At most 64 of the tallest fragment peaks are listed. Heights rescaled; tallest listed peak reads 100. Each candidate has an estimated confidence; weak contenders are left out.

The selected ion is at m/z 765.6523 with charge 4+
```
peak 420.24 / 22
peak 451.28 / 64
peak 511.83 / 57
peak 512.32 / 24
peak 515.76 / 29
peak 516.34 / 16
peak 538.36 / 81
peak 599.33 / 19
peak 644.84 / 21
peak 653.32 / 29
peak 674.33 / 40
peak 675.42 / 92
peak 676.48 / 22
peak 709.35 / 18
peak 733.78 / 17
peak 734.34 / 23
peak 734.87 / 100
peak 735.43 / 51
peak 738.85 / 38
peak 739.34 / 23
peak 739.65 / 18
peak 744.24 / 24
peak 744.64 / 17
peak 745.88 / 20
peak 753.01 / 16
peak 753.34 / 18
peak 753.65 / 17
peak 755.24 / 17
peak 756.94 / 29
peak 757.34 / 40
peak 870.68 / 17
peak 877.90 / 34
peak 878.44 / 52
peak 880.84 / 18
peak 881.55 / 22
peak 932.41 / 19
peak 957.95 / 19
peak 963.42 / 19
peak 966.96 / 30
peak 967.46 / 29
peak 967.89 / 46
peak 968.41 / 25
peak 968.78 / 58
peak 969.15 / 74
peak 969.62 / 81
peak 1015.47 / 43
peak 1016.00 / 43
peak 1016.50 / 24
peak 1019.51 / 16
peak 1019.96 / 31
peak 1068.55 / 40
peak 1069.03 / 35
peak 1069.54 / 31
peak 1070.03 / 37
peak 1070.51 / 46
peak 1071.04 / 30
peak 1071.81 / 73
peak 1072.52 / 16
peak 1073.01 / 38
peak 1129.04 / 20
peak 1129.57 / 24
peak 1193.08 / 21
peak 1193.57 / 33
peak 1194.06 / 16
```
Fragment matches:
  451.28 y1+
  538.36 y2+
  675.42 y3+
  515.76 y6++
  653.32 y8++
  1019.96 y14++
  420.24 b1+
  511.83 b4++
  738.85 b8++
  878.44 b10++
  957.95 b11++
  1015.47 b12++
  1072.52 b13++
  1129.04 b14++
  1193.57 b15++
  870.68 b17+++
  676.48 y3+ iso1
Assignment: [TMTpro]-DIGK[TMTpro]PEVEYDC[Carbamidomethyl]DNLQHSK[TMTpro] 99%
PTMs: a TMTpro tag on the N-terminus, a TMTpro tag on K4, carbamidomethylation on C11 and a TMTpro tag on K18
Formula: C114[13C]21H214N28[15N]6O43S
Backbone bonds with an ion: 11 of 17
Observed mass: 3058.580 Da

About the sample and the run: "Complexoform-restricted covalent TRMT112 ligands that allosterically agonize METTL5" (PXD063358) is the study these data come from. This one is from Homo sapiens. Conditions of this sample: strain: Ramos; material: cells; extract: streptavidin enrichment of probe-labelled proteins (protein-directed ABPP); method: TMT multiplex, MS3, Orbitrap; multiplexed conditions: DMSO or competitors FWG-1A, FWG-1B, FWG-2A, FWG-2B (50 µM, 3 h) followed by alkyne probes FWG-3A, FWG-3B, FWG-4A, FWG-4B (10 µM, 1 h); fraction: 06. Protein cleavage by trypsin. MS/MS fragmentation: CID. Expect fragment mass errors of up to 0.5 m/z.